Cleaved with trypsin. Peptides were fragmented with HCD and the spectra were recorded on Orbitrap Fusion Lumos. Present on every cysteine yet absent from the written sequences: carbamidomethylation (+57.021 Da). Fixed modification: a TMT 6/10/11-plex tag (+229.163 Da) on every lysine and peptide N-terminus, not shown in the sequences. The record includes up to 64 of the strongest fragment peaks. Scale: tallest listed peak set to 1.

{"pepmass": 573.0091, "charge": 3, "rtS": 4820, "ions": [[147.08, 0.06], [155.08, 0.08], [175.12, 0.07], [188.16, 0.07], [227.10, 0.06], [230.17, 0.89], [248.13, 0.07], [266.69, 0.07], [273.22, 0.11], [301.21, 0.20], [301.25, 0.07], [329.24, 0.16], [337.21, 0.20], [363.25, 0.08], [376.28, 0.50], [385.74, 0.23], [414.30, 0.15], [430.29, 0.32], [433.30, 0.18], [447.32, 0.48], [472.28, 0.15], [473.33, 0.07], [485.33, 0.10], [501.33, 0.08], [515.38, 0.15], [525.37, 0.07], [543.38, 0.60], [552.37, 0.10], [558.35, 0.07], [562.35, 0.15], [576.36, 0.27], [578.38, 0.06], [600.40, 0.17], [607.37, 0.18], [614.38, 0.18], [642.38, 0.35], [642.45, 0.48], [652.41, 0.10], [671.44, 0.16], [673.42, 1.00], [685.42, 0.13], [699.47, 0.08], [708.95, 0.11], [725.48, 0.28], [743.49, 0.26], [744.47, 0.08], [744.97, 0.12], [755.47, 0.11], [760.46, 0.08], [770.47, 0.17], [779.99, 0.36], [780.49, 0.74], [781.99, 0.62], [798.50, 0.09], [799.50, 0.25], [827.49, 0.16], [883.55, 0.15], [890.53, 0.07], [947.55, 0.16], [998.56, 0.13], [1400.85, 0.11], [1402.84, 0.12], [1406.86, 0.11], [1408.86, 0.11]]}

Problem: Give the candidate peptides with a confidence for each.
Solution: VTIVTM[Oxidation]GPPQ[Deamidated]AK - 99%

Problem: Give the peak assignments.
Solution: 155.08 = internal GP, 227.10 = internal PQ[Deamidated], 230.17 = intact tag, 301.25 = a1, 329.24 = b1, 337.21 = y4^2, 376.28 = y1, 385.74 = y5^2, 430.29 = b2, 447.32 = y2, 515.38 = a3, 525.37 = b3-18, 543.38 = b3, 558.35 = y3-18, 576.36 = y3, 642.45 = b4, 673.42 = y4, 725.48 = b5-18, 743.49 = b5, 770.47 = y5, 827.49 = y6, 883.55 = b7-64, 890.53 = b6, 947.55 = b7